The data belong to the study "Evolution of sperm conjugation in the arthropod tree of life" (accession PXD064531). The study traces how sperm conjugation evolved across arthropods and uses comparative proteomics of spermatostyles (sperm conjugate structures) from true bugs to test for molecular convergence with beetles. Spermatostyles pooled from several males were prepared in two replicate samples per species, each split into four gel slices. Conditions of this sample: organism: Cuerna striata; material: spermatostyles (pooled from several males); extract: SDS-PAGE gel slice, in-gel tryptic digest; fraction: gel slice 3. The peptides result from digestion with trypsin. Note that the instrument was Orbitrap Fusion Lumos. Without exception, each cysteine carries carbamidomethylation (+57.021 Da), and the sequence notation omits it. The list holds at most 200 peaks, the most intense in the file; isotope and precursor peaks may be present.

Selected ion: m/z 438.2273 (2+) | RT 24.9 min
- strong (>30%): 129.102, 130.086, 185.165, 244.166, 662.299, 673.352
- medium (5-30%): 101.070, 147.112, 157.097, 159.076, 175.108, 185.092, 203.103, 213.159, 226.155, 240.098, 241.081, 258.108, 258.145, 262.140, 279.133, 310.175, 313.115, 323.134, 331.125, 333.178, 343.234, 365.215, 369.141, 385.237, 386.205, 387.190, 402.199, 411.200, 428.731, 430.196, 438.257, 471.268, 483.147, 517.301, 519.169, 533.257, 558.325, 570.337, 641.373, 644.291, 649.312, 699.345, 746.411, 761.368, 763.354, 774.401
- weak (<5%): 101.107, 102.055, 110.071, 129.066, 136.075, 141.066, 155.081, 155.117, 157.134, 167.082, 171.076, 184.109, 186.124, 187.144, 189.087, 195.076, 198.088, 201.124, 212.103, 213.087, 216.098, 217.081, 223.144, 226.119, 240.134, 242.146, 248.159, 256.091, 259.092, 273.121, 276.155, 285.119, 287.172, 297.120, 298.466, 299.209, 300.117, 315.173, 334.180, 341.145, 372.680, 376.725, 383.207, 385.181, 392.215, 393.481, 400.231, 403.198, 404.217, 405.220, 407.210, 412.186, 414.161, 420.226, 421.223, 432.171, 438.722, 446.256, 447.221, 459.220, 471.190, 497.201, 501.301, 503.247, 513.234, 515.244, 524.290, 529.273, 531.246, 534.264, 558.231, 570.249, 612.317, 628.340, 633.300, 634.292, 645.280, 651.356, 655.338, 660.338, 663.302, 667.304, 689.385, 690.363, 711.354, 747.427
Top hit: TTDGSAVPK
How sure: 0.99
Modifications: none; Elemental formula: C36H62N10O15; Precursor neutral mass: 874.440 Da
Peak assignments:
147.112  y1
244.166  y2
343.234  y3
501.301  y5
558.325  y6
673.352  y7
774.401  y8
203.103  b2
129.102  y1-H2O
130.086  y1-NH3
226.155  y2-H2O
655.338  y7-H2O
185.092  b2-H2O
300.117  b3-H2O
175.108  a2
198.088  int(GSA-H2O)
216.098  int(GSA)
240.134  int(SAV-H2O)
258.145  int(SAV)
331.125  int(DGSA)
101.107  imm. K